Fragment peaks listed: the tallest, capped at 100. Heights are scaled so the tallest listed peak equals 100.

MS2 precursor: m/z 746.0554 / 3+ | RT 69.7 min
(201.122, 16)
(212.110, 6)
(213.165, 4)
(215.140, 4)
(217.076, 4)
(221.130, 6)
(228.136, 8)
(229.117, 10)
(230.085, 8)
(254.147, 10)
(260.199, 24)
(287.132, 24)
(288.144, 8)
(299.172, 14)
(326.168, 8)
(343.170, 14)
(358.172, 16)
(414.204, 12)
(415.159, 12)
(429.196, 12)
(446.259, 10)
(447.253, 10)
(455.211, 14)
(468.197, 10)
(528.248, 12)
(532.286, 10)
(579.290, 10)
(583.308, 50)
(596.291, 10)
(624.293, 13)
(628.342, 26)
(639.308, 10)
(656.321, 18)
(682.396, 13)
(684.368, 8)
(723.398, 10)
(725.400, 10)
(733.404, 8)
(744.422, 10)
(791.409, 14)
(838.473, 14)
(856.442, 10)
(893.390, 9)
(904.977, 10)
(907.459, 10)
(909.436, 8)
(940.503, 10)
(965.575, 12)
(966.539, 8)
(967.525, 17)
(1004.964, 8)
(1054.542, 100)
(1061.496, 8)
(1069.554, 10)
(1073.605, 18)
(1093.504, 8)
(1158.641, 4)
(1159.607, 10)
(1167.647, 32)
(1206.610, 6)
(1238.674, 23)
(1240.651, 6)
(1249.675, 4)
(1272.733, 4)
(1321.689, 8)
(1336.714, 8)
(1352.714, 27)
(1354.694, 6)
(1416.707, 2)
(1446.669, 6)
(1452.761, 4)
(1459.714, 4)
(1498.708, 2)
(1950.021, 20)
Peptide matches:
  SAQAALDNINAISEGVVHADLK (confidence 0.99)
Chemical formula: C95H158N28O34 | Observed mass: 2235.144 Da | Residues the ladder does not order: S1-Q3, A5-N8, G15-V16, V17-H18, A19-D20, L21-K22
Ion assignments:
260.199: y2
287.132: b3
299.172: int INA
358.172: b4
446.259: y4
639.308: b7-18
682.396: y6
733.404: y14^2+
838.473: y8
967.525: y9
1054.542: y10
1167.647: y11
1238.674: y12
1352.714: y13
1950.021: y19

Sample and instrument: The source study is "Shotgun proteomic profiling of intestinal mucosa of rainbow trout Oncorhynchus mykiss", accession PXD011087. The material is from Oncorhynchus mykiss. Sample details: material: posterior intestinal mucosa; treatment: Yersinia ruckeri biotype 2 (A7959-11) bath exposure; time: 3 days post exposure; extract: FASP tryptic digest. Protease for the digest: trypsin. The peptides were measured on TripleTOF 5600.